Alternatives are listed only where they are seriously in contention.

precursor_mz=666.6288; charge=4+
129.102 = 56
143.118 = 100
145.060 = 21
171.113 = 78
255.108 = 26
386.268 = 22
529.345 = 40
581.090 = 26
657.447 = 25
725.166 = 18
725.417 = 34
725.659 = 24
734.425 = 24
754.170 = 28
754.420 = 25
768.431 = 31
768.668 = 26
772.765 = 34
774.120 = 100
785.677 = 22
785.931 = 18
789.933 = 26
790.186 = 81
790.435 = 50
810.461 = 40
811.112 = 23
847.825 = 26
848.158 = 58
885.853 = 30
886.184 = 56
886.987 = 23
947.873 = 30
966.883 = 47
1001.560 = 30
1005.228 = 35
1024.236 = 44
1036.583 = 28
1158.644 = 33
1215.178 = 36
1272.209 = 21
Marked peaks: 774.120 = y20+++; 255.108 = b3-H2O
Sequence: GNTAPFLAQVKTLIDLLHEVKAER
Match probability: 60%
Other contenders: n/a
Precursor neutral mass: 2662.486 Da

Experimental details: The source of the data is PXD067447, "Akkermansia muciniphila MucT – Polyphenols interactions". Origin (species): Akkermansia muciniphila ATCC BAA-835. Experimental condition: strain: MucT (ATCC BAA-835); material: cells; medium: basal medium; treatment: vehicle control; time: 21 h. The peptides come from proteins digested with trypsin. Data were collected with HCD fragmentation on Orbitrap Exploris 480.